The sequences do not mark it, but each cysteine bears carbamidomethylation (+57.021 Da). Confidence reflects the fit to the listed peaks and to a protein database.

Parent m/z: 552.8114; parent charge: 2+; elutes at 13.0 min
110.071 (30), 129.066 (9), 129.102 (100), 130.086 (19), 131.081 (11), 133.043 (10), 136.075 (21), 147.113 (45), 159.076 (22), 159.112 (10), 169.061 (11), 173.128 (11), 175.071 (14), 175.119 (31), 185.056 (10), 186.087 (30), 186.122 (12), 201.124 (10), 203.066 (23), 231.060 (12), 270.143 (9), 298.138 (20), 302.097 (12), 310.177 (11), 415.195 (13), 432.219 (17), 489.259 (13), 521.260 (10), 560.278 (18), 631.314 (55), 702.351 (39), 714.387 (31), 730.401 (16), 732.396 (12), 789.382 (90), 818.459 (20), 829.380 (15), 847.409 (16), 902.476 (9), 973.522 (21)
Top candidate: TGKENTITIK
Confidence: 65%
Neutral mass: 1103.608 Da
Interpreted peaks: y1-H2O+ 129.102, y1-NH3+ 130.086, a2+ 131.081, y1+ 147.113, b2+ 159.076, b3-NH3+ 270.143, b6+ 631.314, y7+ 818.459

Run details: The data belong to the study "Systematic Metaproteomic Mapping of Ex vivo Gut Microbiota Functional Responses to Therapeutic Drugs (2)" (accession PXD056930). Digestion: trypsin. The fragmentation method was HCD, and the measurements were made on Orbitrap Exploris 480.